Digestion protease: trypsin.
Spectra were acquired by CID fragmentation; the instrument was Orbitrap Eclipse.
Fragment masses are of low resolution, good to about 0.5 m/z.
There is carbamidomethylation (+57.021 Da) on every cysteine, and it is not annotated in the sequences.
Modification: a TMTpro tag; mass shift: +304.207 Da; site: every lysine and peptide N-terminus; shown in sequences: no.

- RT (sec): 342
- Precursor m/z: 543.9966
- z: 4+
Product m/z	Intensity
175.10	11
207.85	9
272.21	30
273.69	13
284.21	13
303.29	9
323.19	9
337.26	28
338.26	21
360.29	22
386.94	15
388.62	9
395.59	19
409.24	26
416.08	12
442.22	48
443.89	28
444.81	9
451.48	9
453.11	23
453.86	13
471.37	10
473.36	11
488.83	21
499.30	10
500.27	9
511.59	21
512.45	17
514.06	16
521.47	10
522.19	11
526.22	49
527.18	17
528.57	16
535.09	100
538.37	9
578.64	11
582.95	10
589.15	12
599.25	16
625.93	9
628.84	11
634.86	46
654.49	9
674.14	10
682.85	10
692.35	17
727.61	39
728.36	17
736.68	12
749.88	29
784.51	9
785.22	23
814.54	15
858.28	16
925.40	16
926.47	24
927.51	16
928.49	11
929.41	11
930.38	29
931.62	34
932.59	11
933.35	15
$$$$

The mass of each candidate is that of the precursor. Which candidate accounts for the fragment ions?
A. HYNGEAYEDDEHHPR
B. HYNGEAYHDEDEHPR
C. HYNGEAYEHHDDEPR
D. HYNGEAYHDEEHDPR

A, namely HYNGEAYEDDEHHPR. Matched b and y fragment ions: 20 for A, 15 for B, 12 for C and 13 for D.

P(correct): 99%
Labelled peaks:
175.10 → y(1)
272.21 → y(2)
409.24 → y(3)
599.25 → y(9)++
727.61 → y(12)++
442.22 → b(1)
303.29 → b(2)++
360.29 → b(3)++
488.83 → b(6)++
692.35 → b(9)++
749.88 → b(10)++
814.54 → b(11)++
453.11 → y(7)++ or b(5)++
634.86 → y(10)++ or b(8)++